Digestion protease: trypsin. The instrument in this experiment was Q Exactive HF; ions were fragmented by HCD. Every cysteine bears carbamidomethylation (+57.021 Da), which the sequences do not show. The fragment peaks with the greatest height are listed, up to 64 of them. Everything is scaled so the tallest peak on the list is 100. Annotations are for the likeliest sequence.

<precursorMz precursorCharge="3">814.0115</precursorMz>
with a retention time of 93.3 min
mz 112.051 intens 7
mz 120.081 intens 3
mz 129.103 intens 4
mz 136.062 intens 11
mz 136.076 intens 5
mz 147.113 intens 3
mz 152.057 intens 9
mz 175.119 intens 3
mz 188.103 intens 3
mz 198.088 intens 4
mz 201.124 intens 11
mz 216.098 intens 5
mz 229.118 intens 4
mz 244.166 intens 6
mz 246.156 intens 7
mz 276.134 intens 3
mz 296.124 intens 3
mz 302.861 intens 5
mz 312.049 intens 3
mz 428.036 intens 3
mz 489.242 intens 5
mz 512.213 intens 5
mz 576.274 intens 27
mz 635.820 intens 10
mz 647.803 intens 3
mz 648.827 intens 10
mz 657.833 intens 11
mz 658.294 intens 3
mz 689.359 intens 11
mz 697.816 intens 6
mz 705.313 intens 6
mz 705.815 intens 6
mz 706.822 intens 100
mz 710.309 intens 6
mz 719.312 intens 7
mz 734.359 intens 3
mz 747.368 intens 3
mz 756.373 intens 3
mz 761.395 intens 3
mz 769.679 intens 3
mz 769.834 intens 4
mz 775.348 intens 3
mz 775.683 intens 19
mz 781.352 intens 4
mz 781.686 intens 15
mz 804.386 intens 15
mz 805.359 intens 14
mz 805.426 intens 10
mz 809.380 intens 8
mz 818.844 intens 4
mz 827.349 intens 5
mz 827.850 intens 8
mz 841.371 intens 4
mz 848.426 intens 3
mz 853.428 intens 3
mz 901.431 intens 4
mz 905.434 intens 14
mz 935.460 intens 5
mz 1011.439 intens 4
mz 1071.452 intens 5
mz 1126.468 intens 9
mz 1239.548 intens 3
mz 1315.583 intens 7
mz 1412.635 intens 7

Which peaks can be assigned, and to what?
175.12,y1 +R
246.16,y2 +A
188.10,y3^2 +E
489.24,y4 +N
576.27,y5 +S
689.36,y6 +I
804.39,y7 +D
905.43,y8 +T
229.12,b2 +DL
710.31,b6
809.38,b7 +V
1011.44,b9 +SD
1126.47,b10 +D
1239.55,b11 +L
719.31,b13-H3PO4^2
769.83,b14-H3PO4^2
827.35,b15-H3PO4^2
201.12,a2
781.35,precursor-H3PO4^3
827.85,b15-H3PO4^2 isotope

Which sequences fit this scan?
DLDTHQVSDDLS(ph)ETDISNEAR
Match probability: 0.99
Other contenders: none found

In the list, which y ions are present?
y1, y2, y3, y4, y5, y6, y7 and y8.

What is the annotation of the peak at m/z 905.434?
That peak, m/z 905.434, is y8: the last 8 residues (TDISNEAR), charge 1+.